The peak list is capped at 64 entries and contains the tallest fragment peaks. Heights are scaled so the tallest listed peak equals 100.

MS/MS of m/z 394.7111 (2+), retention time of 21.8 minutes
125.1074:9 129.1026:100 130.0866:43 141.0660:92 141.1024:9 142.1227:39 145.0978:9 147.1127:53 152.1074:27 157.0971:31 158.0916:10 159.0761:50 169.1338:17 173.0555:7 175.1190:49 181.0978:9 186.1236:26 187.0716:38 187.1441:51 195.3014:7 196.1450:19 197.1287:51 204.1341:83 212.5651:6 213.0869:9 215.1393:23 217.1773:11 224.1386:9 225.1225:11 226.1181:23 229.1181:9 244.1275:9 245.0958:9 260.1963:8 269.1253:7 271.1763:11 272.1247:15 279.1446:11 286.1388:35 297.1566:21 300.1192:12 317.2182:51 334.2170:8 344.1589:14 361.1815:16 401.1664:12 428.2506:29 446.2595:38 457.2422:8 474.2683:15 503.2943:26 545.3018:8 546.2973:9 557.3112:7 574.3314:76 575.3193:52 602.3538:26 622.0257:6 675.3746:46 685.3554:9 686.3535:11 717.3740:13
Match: ADGVELGK
Match probability: 0.99
Also possible: nothing close
Mods: none; Mass error: +0.1 ppm; Bond coverage: 6 of 7; Protein match: ATP-dependent Clp protease ATP-binding subunit ClpX (clpX, B4EU54); Measured neutral mass: 787.408 Da; Order not fixed by the main ion series: G3-V4
Assigned peaks: 147.1127 [y1], 204.1341 [y2], 317.2182 [y3], 446.2595 [y4], 602.3538 [y6], 717.3740 [y7], 187.0716 [b2], 129.1026 [y1-H2O], 130.0866 [y1-NH3], 186.1236 [y2-H2O], 428.2506 [y4-H2O], 159.0761 [a2], 272.1247 [internal-DGV], 286.1388 [internal-GVE], 401.1664 [internal-DGVE]

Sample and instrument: The study covers Candida albicans and Proteus mirabilis HI4320. Sample conditions: strain: HI4320; medium: KBM cell culture medium; treatment: none (unconditioned medium); time: 5 h. Protease used: trypsin. Run on Q Exactive HF.